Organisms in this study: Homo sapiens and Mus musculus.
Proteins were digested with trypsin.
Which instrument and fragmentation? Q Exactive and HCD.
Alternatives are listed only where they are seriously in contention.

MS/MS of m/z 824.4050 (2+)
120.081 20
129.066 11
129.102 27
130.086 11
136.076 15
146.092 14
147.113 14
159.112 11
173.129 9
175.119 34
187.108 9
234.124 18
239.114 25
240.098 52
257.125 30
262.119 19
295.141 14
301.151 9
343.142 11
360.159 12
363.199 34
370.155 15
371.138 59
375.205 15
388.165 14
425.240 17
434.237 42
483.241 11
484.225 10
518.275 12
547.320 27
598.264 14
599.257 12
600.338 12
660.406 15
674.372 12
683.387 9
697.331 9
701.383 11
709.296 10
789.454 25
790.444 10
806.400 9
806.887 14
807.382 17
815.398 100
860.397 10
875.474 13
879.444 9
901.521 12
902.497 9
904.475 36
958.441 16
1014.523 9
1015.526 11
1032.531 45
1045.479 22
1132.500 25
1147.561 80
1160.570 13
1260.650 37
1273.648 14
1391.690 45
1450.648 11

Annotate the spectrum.
175.119 y1 +R
363.199 y3 +ST
434.237 y4 +A
547.320 y5 +L
660.406 y6 +L
789.454 y7 +E
904.475 y8 +D
1032.531 y9 +Q
1147.561 y10 +D
1260.650 y11 +L
1391.690 y12 +M
257.125 b2 +QQ
388.165 b3 +M
1014.523 y9-H2O
239.114 b2-H2O
240.098 b2-NH3
370.155 b3-H2O
371.138 b3-NH3
483.241 b4-H2O
484.225 b4-NH3
598.264 b5-H2O
599.257 b5-NH3
815.398 parent-H2O 2+
360.159 int MLD
1015.526 y9-H2O isotope

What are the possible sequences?
QQMLDQDELLASTR
Posterior probability: 99%

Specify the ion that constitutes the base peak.
The ion parent-H2O 2+ gives the peak at m/z 815.398; it corresponds to the whole peptide after loss of water.

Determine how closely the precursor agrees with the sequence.
The theoretical m/z is 824.4040, which gives an error of +1.3 ppm.

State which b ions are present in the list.
b2 and b3.

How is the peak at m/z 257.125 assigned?
For m/z 257.125, the assignment is b2: the first 2 residues (QQ), charge 1+.